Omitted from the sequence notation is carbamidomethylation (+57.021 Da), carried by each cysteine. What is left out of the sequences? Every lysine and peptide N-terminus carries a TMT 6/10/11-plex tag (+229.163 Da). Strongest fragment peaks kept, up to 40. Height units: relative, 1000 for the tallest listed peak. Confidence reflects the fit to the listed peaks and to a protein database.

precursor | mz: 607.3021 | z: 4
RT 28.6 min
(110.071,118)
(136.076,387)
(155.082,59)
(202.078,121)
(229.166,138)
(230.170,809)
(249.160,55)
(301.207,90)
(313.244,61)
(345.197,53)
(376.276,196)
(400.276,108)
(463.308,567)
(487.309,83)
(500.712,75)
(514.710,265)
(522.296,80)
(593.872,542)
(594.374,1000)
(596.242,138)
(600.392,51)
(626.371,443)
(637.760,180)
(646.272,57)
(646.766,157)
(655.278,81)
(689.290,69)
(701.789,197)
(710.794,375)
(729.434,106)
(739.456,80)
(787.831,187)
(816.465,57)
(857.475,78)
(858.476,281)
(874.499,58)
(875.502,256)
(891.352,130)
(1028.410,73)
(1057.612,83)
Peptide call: N[Deamidated]DNDSDHYTQPGLLYSK
Estimated confidence: 0.95
Precursor mass error: -0.4 ppm | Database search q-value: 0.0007 | Stretches of unproven order: D2-D4, S5-D6, P11-G12
Ions assigned: 110.071 -> H immonium, 136.076 -> Y immonium, 155.082 -> int PG, 230.170 -> tag ion, 345.197 -> b1, 376.276 -> y1, 463.308 -> y2, 514.710 -> b7^2+, 596.242 -> b8^2+, 626.371 -> y3, 637.760 -> b9-H2O^2+, 646.766 -> b9^2+, 689.290 -> b4, 701.789 -> b10-H2O^2+, 710.794 -> b10^2+, 739.456 -> y4, 787.831 -> b12^2+, 891.352 -> b6, 1028.410 -> b7

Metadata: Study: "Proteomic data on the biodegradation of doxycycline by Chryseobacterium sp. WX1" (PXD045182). The sample under study is from Chryseobacterium sp. P567. Recorded for this sample: strain: WX1; material: cells; time: 24 h; medium: doxycycline degradation medium. Digestion of the proteins employed trypsin. Mass spectrometer Orbitrap Exploris 480, fragmentation HCD.